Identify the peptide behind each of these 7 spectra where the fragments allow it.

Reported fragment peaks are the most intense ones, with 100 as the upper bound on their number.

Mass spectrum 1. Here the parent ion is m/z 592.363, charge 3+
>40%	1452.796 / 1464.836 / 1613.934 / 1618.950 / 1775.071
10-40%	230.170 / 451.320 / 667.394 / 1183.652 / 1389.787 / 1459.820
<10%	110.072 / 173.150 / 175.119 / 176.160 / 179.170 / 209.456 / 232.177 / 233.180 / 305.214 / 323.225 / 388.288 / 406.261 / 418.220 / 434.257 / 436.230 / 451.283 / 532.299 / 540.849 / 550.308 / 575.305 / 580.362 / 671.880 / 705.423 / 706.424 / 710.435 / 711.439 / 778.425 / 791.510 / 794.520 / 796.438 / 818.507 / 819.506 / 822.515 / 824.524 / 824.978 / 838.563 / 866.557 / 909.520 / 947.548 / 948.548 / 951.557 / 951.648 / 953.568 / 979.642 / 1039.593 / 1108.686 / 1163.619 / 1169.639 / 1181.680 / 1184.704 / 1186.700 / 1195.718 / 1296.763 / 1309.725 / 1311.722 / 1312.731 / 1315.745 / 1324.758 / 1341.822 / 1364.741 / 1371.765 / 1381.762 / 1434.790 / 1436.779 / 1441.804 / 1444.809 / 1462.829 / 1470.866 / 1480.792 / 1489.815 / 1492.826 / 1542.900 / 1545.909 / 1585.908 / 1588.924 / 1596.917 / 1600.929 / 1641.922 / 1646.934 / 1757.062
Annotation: y(1)+ +K(+304.21) (451.320); y(2)+ +E (580.362); y(3)+ +S (667.394); y(4)+ +E (796.438); y(5)+ +I (909.520); y(6)+ +K(+304.21) (1341.822); b(1)+ +(+304.21)-E (434.257); b(2)+ +K(+304.21) (866.557); b(3)+ +I (979.642); b(4)+ +E (1108.686); b(5)+ +S (1195.718); b(6)+ +E (1324.758); y(4)-H2O+ (778.425); a(1)+ (406.261); a(2)+ (838.563); a(3)+ (951.648); a(6)+ (1296.763); parent+ (1775.071); cleaved tag (305.214)
Sequence: (+304.21)-EK(+304.21)IESEK(+304.21)
Reliability: 75%
Also possible: (+304.21)-EK(+304.21)LESEK(+304.21) (confidence 15%)
The I/L forms fit the peaks equally well.

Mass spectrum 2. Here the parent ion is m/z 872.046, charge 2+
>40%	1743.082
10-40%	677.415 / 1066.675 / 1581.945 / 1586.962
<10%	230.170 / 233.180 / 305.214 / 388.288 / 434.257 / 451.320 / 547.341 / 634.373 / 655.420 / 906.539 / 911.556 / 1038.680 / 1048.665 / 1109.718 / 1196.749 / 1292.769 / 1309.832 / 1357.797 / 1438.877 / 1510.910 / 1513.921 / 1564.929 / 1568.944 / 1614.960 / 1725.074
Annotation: y(1)+ +K(+304.21) (451.320); y(3)+ +PE (677.415); y(4)+ +K(+304.21) (1109.718); y(5)+ +S (1196.749); y(6)+ +L (1309.832); y(6)++ (655.420); b(1)+ +(+304.21)-E (434.257); b(2)+ +L (547.341); b(3)+ +S (634.373); b(4)+ +K(+304.21) (1066.675); b(6)+ +PE (1292.769); b(4)-H2O+ (1048.665); a(4)+ (1038.680); parent+ (1743.082); cleaved tag (305.214)
Sequence: (+304.21)-ELSK(+304.21)PEK(+304.21)
Reliability: 99%

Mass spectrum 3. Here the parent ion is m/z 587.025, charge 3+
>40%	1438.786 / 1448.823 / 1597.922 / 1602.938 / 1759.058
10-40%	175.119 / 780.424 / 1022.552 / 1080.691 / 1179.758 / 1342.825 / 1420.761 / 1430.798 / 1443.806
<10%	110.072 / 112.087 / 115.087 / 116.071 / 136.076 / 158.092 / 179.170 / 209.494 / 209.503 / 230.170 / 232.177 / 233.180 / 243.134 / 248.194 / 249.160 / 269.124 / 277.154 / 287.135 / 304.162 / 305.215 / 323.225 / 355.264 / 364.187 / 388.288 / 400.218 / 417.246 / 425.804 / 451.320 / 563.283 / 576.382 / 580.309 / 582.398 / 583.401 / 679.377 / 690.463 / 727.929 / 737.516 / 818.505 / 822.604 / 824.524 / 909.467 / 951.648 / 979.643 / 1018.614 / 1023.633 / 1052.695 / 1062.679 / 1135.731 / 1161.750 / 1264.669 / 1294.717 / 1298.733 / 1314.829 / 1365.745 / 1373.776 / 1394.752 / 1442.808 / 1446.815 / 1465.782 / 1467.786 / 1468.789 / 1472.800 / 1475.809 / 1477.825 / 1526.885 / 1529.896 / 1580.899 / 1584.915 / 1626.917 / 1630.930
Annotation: y(1)+ +R (175.119); y(2)+ +E (304.162); y(3)+ +L (417.246); y(4)+ +Y (580.309); y(5)+ +V (679.377); y(6)+ +T (780.424); y(7)+ +E (909.467); y(8)+ +L (1022.552); b(1)+ +(+304.21)-K(+304.21) (737.516); b(2)++ +L (425.804); b(3)+ +E (979.643); b(4)+ +T (1080.691); b(5)+ +V (1179.758); b(6)+ +Y (1342.825); y(1)-NH3+ (158.092); y(2)-NH3+ (287.135); y(3)-NH3+ (400.218); y(4)-NH3+ (563.283); b(4)-H2O+ (1062.679); b(5)-H2O+ (1161.750); a(2)+ (822.604); a(3)+ (951.648); a(4)+ (1052.695); a(6)+ (1314.829); parent+ (1759.058); int. TVY (364.187); imm. R-NH3 (112.087); imm. Y (136.076); cleaved tag (305.215)
Sequence: (+304.21)-K(+304.21)LETVYLER
Reliability: 99%

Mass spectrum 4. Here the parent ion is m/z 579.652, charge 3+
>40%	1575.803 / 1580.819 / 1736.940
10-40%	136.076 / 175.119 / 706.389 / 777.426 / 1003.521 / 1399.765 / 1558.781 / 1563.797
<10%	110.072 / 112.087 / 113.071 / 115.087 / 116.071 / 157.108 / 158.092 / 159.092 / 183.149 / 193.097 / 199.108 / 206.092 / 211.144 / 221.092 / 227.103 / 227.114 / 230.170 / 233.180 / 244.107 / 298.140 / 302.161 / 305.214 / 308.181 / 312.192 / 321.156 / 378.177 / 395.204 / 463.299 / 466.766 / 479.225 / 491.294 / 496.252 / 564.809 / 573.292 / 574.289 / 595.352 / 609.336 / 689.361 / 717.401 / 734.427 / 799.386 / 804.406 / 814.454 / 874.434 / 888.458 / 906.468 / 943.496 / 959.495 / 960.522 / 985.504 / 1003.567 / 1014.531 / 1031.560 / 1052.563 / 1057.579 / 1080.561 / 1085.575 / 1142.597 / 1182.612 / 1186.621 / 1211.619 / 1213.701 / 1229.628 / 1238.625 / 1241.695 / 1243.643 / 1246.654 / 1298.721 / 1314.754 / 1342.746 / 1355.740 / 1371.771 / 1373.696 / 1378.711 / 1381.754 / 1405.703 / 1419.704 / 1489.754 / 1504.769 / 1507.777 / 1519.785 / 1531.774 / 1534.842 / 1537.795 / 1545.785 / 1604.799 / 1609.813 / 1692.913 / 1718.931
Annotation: y(1)+ +R (175.119); y(3)+ +GY (395.204); y(4)+ +T (496.252); y(5)+ +I (609.336); y(6)+ +P (706.389); y(7)+ +A (777.426); y(8)+ +E (906.468); y(9)+ +P (1003.521); y(11)+ +SR (1246.654); b(1)+ +(+304.21)-W (491.294); b(3)+ +SR (734.427); b(5)+ +PE (960.522); b(6)+ +A (1031.560); b(7)++ +P (564.809); b(8)+ +I (1241.695); b(9)+ +T (1342.746); b(10)+ +G (1399.765); y(1)-H2O+ (157.108); y(1)-NH3+ (158.092); y(2)-NH3+ (321.156); y(3)-NH3+ (378.177); y(4)-NH3+ (479.225); y(6)-NH3+ (689.361); y(8)-H2O+ (888.458); y(9)-H2O+ (985.504); y(10)-NH3+ (1142.597); y(11)-NH3+ (1229.628); b(3)-NH3+ (717.401); b(4)-NH3+ (814.454); b(5)-NH3+ (943.496); b(6)-NH3+ (1014.531); b(10)-H2O+ (1381.754); a(1)+ (463.299); a(6)+ (1003.567); a(8)+ (1213.701); a(9)+ (1314.754); a(10)+ (1371.771); parent+ (1736.940); int. PEA (298.140); int. PIT (312.192); imm. R-NH3 (112.087); imm. Y (136.076); imm. W (159.092); cleaved tag (305.214)
Sequence: (+304.21)-WSRPEAPITGYR
Reliability: 99%

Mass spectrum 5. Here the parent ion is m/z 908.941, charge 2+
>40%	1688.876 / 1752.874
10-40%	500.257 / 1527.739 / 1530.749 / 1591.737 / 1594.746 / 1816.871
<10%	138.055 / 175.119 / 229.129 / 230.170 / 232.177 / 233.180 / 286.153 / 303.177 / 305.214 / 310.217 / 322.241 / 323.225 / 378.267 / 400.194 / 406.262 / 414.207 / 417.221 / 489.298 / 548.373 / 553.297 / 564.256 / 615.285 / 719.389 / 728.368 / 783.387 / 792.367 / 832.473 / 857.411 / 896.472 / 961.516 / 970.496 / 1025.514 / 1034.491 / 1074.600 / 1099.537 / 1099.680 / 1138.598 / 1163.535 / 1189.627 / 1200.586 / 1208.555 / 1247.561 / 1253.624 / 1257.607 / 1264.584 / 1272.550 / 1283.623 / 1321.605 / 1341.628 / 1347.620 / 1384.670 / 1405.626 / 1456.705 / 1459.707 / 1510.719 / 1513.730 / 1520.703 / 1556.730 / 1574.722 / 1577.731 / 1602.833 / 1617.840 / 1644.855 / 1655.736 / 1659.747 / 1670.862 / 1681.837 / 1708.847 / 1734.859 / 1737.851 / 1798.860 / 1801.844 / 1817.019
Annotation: y(1)+ +R (175.119); y(2)+ +Q (303.177); y(3)+ +N (417.221); y(4)+ +M(+15.99) (564.256); y(6)+ +ID (792.367); y(8)+ +LE (1034.491); y(9)+ +E (1163.535); y(10)+ +T (1264.584); b(1)+ +(+304.21)-T (406.262); b(2)+ +M(+15.99) (553.297); b(4)+ +TE (783.387); b(5)+ +L (896.472); b(6)+ +E (1025.514); b(7)+ +I (1138.598); b(8)+ +D (1253.624); y(2)-NH3+ (286.153); y(3)-NH3+ (400.194); y(4)-CH4SO+ (500.257); y(5)-CH4SO+ (615.285); y(6)-CH4SO+ (728.368); y(7)-CH4SO+ (857.411); y(8)-CH4SO+ (970.496); y(9)-CH4SO+ (1099.537); y(10)-CH4SO+ (1200.586); y(10)-NH3+ (1247.561); y(11)-CH4SO+ (1347.620); b(2)-CH4SO+ (489.298); b(4)-CH4SO+ (719.389); b(5)-CH4SO+ (832.473); b(6)-CH4SO+ (961.516); b(7)-CH4SO+ (1074.600); b(8)-CH4SO+ (1189.627); a(1)+ (378.267); parent+ (1816.871); cleaved tag (305.214)
Sequence: (+304.21)-TM(+15.99)TELEIDM(+15.99)NQR
Reliability: 90%

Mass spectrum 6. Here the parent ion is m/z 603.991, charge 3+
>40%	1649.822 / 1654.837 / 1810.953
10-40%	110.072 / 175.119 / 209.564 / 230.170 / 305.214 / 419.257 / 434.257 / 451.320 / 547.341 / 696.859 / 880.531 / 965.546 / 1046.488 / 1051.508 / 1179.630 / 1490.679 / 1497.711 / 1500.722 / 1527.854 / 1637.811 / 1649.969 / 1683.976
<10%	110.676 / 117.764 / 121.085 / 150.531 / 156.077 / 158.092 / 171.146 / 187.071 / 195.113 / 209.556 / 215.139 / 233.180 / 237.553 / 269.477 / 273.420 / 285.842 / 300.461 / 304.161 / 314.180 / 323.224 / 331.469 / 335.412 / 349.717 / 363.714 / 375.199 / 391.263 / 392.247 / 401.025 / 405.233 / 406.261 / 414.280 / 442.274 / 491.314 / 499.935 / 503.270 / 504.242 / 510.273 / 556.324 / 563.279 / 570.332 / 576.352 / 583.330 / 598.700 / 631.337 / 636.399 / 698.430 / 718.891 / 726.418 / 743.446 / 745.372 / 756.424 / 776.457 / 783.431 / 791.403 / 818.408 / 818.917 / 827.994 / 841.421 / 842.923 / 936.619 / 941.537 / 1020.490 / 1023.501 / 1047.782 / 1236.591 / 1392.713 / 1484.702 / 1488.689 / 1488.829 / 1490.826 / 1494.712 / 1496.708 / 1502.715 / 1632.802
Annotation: y(1)+ +R (175.119); y(2)+ +E (304.161); y(3)+ +A (375.199); y(4)+ +E (504.242); y(7)+ +NK(+304.21)E (1179.630); b(1)+ +(+304.21)-N (419.257); b(3)+ +PD (631.337); y(1)-NH3+ (158.092); a(1)+ (391.263); cleaved tag (305.214)
Sequence: (+304.21)-NPDNK(+304.21)EEAER
Reliability: 90%

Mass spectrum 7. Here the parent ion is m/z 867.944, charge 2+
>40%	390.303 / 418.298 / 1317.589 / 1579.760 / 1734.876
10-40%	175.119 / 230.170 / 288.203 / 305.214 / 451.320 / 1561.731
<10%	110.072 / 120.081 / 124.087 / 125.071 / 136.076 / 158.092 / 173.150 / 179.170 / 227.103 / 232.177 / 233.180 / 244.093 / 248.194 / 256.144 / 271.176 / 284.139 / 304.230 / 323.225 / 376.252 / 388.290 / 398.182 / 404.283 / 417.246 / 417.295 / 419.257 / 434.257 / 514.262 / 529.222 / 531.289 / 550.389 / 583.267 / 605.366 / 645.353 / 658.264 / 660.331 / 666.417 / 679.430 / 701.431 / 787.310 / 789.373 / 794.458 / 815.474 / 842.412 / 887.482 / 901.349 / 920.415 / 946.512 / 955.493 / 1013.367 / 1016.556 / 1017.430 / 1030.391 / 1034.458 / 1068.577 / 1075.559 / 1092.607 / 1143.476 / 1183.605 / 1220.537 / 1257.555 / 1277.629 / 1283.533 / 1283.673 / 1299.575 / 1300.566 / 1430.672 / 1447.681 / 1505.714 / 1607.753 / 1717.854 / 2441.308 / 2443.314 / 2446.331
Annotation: y(1)+ +R (175.119); y(2)+ +L (288.203); y(3)+ +E (417.246); y(4)+ +N (531.289); y(5)+ +E (660.331); y(6)+ +E (789.373); y(7)+ +M (920.415); y(8)+ +N (1034.458); y(9)+ +W (1220.537); y(10)+ +P (1317.589); b(1)+ +(+304.21)-I (418.298); b(3)+ +PW (701.431); b(4)+ +N (815.474); b(5)+ +M (946.512); b(6)+ +E (1075.559); b(9)+ +ENE (1447.681); y(1)-NH3+ (158.092); y(2)-NH3+ (271.176); y(4)-NH3+ (514.262); y(8)-NH3+ (1017.430); y(10)-H2O+ (1299.575); y(10)-NH3+ (1300.566); a(1)+ (390.303); parent+ (1734.876); int. EN (244.093); int. PW-CO (256.144); int. PW (284.139); int. PWN (398.182); int. PWNM (529.222); int. PWNME (658.264); int. PWNMEE (787.310); cleaved tag (305.214)
Sequence: (+304.21)-IPWNMEENELR
Reliability: 99%

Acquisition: The sample originates from Python bivittatus. The study asks how post-prandial cardiac hypertrophy in Burmese pythons regresses during fasting after a meal. Python ventricular tissue from several feeding timepoints (2 pythons per timepoint, 2 preparations per ventricle) was profiled by TMT-based proteomics alongside transcriptomics, and FoxO1 function was tested in cultured cardiomyocytes treated with post-fed python plasma. The proteins were cleaved with trypsin. The instrument was Q Exactive HF-X. Fragments with a clear isotope pattern were recalculated as singly charged ions.